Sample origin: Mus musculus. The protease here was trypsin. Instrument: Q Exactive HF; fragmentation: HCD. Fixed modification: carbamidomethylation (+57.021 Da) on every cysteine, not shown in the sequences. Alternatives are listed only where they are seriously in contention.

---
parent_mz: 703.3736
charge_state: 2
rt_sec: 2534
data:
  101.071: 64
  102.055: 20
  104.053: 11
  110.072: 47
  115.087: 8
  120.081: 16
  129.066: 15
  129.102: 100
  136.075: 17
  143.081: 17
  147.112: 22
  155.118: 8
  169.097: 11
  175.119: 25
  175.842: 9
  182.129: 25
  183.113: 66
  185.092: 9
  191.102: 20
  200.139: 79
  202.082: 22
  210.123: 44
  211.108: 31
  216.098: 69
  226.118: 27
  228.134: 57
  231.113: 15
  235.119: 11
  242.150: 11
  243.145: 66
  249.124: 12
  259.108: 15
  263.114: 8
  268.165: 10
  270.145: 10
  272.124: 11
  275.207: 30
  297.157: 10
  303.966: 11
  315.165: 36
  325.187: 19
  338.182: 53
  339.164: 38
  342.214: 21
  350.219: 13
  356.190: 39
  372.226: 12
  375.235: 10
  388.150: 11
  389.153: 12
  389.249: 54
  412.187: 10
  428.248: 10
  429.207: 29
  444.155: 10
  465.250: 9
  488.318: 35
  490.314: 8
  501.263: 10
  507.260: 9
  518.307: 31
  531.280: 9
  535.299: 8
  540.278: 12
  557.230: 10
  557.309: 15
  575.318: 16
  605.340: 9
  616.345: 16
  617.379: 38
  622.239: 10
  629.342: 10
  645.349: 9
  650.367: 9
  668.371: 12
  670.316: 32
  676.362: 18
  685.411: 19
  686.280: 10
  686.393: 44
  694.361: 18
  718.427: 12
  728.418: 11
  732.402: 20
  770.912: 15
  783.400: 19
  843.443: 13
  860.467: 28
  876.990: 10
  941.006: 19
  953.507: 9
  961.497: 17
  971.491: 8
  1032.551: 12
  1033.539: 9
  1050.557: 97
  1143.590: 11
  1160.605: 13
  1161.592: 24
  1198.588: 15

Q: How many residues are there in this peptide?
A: Its length is 13 residues.

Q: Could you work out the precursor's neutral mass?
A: A neutral mass of 1404.733 Da follows from (m/z − 1.00728) × 2.

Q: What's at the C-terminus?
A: Alanine [A].

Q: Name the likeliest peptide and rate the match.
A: QVQPAVLHVDQTA - almost certain

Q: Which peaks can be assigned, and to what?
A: y_2 = 191.10, y_6 = 670.32, y_7 = 783.40, y_9 = 953.51, y_10 = 1050.56, b_2 = 228.13, b_3 = 356.19, y_10-H2O = 1032.55, y_10-NH3 = 1033.54, y_11-H2O = 1160.61, y_11-NH3 = 1161.59, b_2-H2O = 210.12, b_2-NH3 = 211.11, b_3-H2O = 338.18, b_3-NH3 = 339.16, b_5-NH3 = 507.26, b_6-H2O = 605.34, b_7-H2O = 718.43, b_8-H2O^2+ = 428.25, a_1 = 101.07, a_2 = 200.14, internal PAV = 268.17, internal QPA = 297.16, internal VQP = 325.19, internal VLH = 350.22, internal PAVLH = 518.31, internal PAVLHV = 617.38, immonium H = 110.07